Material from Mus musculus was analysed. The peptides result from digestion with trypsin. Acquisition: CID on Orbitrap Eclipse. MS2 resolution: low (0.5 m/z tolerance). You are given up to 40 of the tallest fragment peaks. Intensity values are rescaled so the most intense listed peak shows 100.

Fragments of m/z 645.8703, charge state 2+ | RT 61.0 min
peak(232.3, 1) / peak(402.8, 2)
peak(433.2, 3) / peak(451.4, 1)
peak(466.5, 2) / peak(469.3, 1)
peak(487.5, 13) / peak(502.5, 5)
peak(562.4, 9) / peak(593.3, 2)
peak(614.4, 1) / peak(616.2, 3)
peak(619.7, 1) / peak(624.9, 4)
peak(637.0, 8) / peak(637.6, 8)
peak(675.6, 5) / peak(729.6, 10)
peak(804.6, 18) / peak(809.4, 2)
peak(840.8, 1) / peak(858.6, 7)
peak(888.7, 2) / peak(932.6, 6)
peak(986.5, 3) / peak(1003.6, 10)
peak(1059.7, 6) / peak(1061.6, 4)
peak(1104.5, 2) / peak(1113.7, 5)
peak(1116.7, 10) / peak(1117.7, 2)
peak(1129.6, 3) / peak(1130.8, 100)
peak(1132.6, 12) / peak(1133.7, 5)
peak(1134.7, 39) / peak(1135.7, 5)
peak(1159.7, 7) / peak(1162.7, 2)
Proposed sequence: [+304.2071]-QELEQALR [high, 99%]
Mods: a TMTpro tag on the N-terminus
Molecular formula: C49[13C]7H96N14[15N]2O18
Calculated monoisotopic mass: 1289.7264 Da
Precursor mass error: -0.3 ppm
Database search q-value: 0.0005
From protein: Rootletin (Crocc, Q8CJ40)
Neutral mass: 1289.726 Da
Fragment assignments:
* 487.5 = y4
* 729.6 = y6
* 858.6 = y7
* 433.2 = b1
* 562.4 = b2
* 675.6 = b3
* 804.6 = b4
* 932.6 = b5
* 1003.6 = b6
* 1116.7 = b7
* 986.5 = b6-NH3
* 637.0 = p-H2O 2+
* 1117.7 = b7 13C